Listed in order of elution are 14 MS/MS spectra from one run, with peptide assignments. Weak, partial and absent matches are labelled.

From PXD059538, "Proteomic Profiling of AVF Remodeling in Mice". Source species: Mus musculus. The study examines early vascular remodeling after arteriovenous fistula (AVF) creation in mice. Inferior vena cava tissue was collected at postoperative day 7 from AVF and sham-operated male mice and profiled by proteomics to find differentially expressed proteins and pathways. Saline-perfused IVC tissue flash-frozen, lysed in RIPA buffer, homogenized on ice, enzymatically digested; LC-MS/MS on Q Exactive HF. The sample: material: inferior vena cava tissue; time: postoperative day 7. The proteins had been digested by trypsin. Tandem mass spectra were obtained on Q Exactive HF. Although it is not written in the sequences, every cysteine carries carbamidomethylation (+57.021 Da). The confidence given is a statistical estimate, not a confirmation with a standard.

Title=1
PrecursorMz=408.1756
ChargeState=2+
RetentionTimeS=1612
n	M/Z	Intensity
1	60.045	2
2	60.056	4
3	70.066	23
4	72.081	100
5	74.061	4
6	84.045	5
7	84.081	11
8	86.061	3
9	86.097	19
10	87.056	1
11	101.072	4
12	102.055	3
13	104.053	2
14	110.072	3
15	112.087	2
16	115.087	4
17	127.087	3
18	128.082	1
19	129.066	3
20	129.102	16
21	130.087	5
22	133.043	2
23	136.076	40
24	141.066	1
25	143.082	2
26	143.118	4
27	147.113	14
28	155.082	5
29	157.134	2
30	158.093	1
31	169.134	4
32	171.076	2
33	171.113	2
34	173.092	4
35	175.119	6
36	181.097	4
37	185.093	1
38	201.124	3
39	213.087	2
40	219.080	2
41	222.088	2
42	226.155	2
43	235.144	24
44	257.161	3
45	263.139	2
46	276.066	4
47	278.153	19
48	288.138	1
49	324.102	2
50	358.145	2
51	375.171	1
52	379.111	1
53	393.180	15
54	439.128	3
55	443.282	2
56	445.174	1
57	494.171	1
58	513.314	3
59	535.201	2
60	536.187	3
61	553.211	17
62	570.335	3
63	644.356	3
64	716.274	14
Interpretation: no peptide assigned

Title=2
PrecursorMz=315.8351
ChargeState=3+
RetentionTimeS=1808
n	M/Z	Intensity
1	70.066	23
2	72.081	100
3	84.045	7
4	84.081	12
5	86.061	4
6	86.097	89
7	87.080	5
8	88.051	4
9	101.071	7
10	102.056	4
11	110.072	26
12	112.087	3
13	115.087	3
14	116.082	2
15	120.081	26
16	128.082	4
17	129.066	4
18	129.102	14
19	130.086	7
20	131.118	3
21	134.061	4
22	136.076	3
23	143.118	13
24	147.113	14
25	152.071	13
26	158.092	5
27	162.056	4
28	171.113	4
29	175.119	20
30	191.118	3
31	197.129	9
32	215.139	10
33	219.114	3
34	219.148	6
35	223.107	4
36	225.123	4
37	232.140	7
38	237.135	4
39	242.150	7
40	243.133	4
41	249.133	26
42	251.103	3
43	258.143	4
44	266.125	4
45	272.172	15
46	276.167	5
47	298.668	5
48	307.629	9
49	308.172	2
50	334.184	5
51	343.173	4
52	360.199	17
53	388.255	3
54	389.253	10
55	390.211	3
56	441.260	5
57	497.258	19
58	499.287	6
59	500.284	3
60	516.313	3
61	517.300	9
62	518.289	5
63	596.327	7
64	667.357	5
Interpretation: no confident match

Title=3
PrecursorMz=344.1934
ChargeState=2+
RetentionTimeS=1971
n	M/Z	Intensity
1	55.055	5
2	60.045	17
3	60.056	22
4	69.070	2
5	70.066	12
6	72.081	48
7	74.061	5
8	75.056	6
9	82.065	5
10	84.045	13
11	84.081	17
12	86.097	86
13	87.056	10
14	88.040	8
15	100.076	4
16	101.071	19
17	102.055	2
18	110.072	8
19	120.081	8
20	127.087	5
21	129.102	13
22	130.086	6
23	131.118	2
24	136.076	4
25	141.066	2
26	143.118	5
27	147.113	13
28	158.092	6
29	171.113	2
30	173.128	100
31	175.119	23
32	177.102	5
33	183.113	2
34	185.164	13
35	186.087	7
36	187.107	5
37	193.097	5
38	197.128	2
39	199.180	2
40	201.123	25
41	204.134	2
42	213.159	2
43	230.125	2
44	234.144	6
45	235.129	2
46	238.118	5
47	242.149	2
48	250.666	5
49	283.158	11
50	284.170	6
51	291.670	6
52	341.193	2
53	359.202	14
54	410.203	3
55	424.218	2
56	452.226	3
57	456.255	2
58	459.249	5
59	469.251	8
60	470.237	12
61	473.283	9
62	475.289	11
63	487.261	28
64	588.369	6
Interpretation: none found

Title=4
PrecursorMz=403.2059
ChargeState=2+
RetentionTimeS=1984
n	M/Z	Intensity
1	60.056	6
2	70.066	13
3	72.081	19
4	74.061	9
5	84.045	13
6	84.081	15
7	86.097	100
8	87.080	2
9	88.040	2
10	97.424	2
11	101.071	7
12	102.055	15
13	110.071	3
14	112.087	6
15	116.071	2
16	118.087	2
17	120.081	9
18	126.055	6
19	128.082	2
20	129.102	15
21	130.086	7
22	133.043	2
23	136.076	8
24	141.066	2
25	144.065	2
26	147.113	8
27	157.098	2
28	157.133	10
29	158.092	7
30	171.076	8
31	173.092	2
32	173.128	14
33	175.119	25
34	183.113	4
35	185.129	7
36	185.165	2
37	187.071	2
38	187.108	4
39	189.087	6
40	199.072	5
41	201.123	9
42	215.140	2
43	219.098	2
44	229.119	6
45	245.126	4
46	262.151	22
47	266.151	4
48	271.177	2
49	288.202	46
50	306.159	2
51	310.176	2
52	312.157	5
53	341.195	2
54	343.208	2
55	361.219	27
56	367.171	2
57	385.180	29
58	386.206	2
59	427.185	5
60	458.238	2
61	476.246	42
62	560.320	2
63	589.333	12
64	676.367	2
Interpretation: ESLDVSR, confident
Intensity explained: 59%; Backbone bonds with an ion: 6 of 6; Order not shown by the fragments: none
Labelled peaks:
mz,ion
72.081,immonium V
84.045,immonium E-H2O
86.097,immonium L/I
88.040,immonium D
102.055,a1
112.087,immonium R-NH3
158.092,y1-NH3
173.128,int. SL-CO
175.119,y1
183.113,int. SL-H2O
187.108,int. VS
189.087,a2
199.072,b2-H2O
201.123,int. SL
229.119,int. LD
245.126,y2-NH3
262.151,y2
312.157,b3-H2O
343.208,y3-H2O
361.219,y3
427.185,b4-H2O
458.238,y4-H2O
476.246,y4
589.333,y5
676.367,y6

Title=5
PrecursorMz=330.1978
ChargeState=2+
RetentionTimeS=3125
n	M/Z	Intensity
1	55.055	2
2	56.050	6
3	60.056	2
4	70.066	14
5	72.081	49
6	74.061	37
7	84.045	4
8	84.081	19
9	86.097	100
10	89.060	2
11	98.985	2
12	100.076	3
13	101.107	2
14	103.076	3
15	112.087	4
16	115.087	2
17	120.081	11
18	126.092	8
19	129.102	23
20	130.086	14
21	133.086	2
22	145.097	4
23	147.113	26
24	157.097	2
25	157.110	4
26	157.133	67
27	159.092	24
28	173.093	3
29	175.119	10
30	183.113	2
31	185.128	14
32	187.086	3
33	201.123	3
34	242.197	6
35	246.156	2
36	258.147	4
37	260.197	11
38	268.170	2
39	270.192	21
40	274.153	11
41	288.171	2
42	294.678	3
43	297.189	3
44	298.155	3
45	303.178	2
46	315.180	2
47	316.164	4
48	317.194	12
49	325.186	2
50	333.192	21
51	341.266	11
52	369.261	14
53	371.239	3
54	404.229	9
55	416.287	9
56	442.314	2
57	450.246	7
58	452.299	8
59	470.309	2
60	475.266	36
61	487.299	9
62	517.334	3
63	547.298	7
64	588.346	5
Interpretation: not identified

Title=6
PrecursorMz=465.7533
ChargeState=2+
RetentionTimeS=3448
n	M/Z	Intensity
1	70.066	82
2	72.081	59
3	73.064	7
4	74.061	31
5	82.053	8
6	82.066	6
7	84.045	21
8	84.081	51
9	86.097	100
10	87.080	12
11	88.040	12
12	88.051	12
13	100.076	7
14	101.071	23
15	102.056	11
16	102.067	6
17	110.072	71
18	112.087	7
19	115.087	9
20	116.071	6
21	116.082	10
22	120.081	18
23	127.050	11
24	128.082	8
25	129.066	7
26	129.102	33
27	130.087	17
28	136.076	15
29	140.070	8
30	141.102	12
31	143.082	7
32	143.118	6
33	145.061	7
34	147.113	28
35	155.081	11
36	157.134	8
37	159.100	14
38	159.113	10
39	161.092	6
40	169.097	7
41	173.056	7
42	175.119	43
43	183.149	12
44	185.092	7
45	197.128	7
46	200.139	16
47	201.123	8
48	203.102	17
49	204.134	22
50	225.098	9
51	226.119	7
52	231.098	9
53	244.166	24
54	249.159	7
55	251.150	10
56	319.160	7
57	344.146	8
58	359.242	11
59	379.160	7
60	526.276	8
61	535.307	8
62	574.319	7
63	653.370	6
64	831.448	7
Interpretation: unknown

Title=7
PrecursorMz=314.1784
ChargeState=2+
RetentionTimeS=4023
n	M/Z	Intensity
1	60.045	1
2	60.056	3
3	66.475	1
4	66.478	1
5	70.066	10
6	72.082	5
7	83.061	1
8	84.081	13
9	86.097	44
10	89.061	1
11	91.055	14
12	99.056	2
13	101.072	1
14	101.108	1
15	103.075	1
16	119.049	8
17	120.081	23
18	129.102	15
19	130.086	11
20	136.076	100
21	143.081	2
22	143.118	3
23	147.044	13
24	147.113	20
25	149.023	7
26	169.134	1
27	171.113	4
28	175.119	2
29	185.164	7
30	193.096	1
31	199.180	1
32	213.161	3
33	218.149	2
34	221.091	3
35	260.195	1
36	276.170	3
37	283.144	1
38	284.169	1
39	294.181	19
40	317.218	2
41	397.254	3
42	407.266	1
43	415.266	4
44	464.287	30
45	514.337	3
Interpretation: none found

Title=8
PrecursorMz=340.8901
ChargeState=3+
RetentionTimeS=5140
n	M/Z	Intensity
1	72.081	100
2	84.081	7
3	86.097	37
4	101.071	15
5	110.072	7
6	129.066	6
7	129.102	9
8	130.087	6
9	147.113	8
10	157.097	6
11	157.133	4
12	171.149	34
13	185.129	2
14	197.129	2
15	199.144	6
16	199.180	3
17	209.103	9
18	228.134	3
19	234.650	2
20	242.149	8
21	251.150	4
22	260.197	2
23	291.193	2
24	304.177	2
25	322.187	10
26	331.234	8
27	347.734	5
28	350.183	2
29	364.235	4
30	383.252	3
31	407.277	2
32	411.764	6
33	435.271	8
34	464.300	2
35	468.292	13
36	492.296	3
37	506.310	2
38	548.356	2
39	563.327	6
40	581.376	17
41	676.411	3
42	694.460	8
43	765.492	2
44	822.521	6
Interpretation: VVGALLHALK, confident
Intensity explained: 93%; Backbone bonds with an ion: 8 of 9; Order not shown by the fragments: none
Labelled peaks:
mz,ion
72.081,immonium V
84.081,immonium K-NH3
86.097,immonium L/I
101.071,int. GA-CO
110.072,immonium H
129.066,int. GA
129.102,y1-H2O
130.087,y1-NH3
147.113,y1
157.097,int. VG
157.133,int. AL-CO
171.149,a2
185.129,int. AL
199.144,b2
209.103,int. HA
228.134,int. VGA
234.650,y4++
242.149,int. GAL
251.150,int. LH
260.197,y2
291.193,y5++
322.187,int. LHA
331.234,y3
347.734,y6++
364.235,int. LLH
383.252,y7++
411.764,y8++
435.271,int. ALLH
468.292,y4
581.376,y5
694.460,y6
765.492,y7
822.521,y8

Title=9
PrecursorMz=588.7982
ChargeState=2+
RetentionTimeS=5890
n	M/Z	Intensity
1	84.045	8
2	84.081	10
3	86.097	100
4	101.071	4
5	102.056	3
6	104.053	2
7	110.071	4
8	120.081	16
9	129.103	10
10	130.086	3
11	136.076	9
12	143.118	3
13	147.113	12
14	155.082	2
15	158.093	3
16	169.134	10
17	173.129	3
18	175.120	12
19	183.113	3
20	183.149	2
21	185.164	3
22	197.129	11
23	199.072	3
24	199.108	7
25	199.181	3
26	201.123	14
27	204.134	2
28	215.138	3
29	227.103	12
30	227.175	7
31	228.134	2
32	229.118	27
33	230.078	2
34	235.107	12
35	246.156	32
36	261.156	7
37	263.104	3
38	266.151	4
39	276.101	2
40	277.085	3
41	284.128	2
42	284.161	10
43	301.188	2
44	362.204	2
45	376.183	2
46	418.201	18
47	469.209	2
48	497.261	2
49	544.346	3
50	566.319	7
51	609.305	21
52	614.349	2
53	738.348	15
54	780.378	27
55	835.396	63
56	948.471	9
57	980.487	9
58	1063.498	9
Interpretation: unknown

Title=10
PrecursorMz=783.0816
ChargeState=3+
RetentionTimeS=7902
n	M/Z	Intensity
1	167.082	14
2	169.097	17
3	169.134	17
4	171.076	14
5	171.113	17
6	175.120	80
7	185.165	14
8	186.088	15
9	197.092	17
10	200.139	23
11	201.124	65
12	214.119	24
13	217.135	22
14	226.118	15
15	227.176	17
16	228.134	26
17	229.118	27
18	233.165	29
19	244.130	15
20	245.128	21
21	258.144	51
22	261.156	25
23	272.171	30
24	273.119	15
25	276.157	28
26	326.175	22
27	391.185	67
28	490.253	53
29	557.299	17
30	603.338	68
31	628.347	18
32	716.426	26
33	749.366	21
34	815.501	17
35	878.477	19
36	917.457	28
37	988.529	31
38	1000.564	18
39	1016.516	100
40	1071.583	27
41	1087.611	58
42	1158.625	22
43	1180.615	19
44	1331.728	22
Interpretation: unassigned

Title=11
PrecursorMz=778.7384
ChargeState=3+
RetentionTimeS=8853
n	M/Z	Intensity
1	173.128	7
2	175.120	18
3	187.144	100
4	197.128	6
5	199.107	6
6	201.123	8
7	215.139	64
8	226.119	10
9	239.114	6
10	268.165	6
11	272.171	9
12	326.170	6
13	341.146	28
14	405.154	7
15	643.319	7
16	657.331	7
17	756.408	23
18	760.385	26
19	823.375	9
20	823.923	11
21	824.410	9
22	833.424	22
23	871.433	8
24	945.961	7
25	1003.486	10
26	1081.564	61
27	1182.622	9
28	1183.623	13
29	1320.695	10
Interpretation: no reliable match

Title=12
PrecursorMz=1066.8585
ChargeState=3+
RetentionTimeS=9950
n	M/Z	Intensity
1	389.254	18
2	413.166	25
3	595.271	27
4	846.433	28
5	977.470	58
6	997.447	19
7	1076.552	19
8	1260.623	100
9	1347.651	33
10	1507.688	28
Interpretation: GQMIYLPEADSILFLCSPSVMNLDDLTR, fairly confident
Intensity explained: 87%; Backbone bonds with an ion: 7 of 27; Order not shown by the fragments: G1-L15, P18-S19, N22-D25, L26-R28
Labelled peaks:
mz,ion
389.254,y3
413.166,int. PEAD
846.433,y7
977.470,y8
1076.552,y9
1260.623,y11
1347.651,y12
1507.688,y13

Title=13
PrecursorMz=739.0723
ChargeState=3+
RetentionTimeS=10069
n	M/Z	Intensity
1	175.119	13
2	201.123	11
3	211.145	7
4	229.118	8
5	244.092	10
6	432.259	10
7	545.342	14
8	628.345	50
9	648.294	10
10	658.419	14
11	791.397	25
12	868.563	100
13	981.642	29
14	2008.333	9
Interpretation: DQGSFLTEDQILPLLLGISR, fairly confident
Intensity explained: 70%; Backbone bonds with an ion: 8 of 19; Order not shown by the fragments: D1-Q2, G3-L6, T7-I11, P13-L14, G17-S19
Labelled peaks:
mz,ion
175.119,y1
201.123,int. IS
211.145,int. LP
244.092,b2
432.259,y4
545.342,y5
648.294,b6
658.419,y6
868.563,y8
981.642,y9

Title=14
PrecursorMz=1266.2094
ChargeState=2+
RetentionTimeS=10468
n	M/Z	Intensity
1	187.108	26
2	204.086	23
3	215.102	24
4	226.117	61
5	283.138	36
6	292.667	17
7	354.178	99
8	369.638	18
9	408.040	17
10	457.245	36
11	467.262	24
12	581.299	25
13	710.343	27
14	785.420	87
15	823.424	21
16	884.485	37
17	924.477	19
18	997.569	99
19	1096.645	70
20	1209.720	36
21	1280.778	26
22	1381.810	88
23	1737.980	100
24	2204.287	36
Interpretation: DVIPQGAINELTALVLVNTIYFK, fairly confident
Intensity explained: 81%; Backbone bonds with an ion: 10 of 22; Order not shown by the fragments: D1-V2, I3-I8, N9-L11, N18-I20, Y21-K23
Labelled peaks:
mz,ion
187.108,a2
215.102,b2
226.117,int. PQ
283.138,int. PQG
354.178,int. PQGA
457.245,y3
467.262,int. PQGAI
785.420,y6
884.485,y7
997.569,y8
1096.645,y9
1209.720,y10
1280.778,y11
1381.810,y12
1737.980,y15